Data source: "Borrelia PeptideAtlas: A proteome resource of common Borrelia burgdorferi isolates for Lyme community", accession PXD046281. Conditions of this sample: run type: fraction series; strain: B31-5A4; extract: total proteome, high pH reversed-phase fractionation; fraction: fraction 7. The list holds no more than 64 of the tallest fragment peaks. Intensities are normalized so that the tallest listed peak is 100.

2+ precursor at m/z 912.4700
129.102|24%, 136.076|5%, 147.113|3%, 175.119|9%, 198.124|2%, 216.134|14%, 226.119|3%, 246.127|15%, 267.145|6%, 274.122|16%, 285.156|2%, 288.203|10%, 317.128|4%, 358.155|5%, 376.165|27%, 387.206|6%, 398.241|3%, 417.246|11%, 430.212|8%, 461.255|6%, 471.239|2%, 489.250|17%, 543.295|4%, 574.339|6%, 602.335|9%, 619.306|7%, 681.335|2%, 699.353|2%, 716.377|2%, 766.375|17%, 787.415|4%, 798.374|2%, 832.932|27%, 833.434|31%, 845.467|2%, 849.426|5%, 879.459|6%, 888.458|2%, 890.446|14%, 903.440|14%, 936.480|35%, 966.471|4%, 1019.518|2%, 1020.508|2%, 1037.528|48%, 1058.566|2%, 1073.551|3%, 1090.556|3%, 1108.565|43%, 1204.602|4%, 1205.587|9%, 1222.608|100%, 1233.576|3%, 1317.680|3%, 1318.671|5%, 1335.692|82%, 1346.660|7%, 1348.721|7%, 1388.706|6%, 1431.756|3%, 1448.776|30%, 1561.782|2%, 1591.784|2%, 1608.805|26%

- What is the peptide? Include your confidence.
  SKC[+57.0215]IINATGIFSDEIR
P(correct): 99%

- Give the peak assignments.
  175.119 -> y1, 288.203 -> y2, 417.246 -> y3, 619.306 -> y5, 766.375 -> y6, 879.459 -> y7, 936.480 -> y8, 1037.528 -> y9, 1108.565 -> y10, 1222.608 -> y11, 1335.692 -> y12, 1448.776 -> y13, 1608.805 -> y14, 216.134 -> b2, 376.165 -> b3, 489.250 -> b4, 602.335 -> b5, 716.377 -> b6, 787.415 -> b7, 888.458 -> b8, 1058.566 -> b10, 1019.518 -> y9-H2O, 1020.508 -> y9-NH3, 1090.556 -> y10-H2O, 1204.602 -> y11-H2O, 1317.680 -> y12-H2O, 1318.671 -> y12-NH3, 1431.756 -> y13-NH3, 1591.784 -> y14-NH3, 198.124 -> b2-H2O, 358.155 -> b3-H2O, 471.239 -> b4-H2O, 699.353 -> b6-NH3, 461.255 -> a4, 574.339 -> a5, 246.127 -> int. C[+57.0215]I-CO, 274.122 -> int. C[+57.0215]I, 387.206 -> int. C[+57.0215]II

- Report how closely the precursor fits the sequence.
  The calculated m/z is 912.4696, so the error is +0.4 ppm.

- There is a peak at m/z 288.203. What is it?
  The identity of the m/z 288.203 peak is y2: the last 2 residues (IR), charge 1+.

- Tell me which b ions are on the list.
  b2, b3, b4, b5, b6, b7, b8 and b10.